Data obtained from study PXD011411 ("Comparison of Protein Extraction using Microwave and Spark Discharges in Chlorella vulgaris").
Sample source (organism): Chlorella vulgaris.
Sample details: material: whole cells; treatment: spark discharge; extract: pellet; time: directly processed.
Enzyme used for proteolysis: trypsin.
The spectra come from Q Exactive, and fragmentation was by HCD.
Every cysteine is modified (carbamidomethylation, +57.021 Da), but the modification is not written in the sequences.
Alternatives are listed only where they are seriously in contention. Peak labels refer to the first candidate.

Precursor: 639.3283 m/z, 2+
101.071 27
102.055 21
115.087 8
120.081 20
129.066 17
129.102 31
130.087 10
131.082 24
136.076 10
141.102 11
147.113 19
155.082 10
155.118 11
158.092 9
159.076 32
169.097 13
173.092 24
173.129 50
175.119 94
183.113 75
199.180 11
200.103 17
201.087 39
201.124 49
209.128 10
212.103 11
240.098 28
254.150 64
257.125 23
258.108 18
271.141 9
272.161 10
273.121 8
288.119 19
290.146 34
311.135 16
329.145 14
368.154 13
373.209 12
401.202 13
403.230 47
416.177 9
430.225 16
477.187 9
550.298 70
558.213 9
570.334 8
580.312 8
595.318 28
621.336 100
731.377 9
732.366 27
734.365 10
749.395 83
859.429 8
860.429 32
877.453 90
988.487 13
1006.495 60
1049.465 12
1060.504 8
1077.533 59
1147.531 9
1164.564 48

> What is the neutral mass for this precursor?
1276.642 Da, obtained as 2 × (m/z − 1.00728).

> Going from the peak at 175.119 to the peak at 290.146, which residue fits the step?
The spacing comes out at 115.027. That corresponds to aspartate (D), residue mass 115.027.

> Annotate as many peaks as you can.
y1 +R at 175.119; y2 +D at 290.146; y3 +L at 403.230; y4 +F at 550.298; y5 +A at 621.336; y6 +Q at 749.395; y7 +Q at 877.453; y8 +E at 1006.495; y9 +A at 1077.533; y10 +S at 1164.564; b2 +LS at 201.124; b3 +A at 272.161; b4 +E at 401.202; y1-NH3 at 158.092; y2-NH3 at 273.121; y6-H2O at 731.377; y6-NH3 at 732.366; y7-NH3 at 860.429; y7-H2O++ at 430.225; y8-H2O at 988.487; y9-NH3 at 1060.504; y10-NH3 at 1147.531; b2-H2O at 183.113; b3-H2O at 254.150; a2 at 173.129; a4 at 373.209; int SA-CO at 131.082; int SA at 159.076; int AE-CO at 173.092; int QA at 200.103; int AE at 201.087; int EQ-H2O at 240.098; int QQ at 257.125; int EQ at 258.108; int SAE at 288.119; int AEQ-H2O at 311.135; int AEQ at 329.145; int SAEQ at 416.177; immonium Q at 101.071; immonium E at 102.055; immonium F at 120.081

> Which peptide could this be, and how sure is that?
LSAEQQAFLDR (0.99)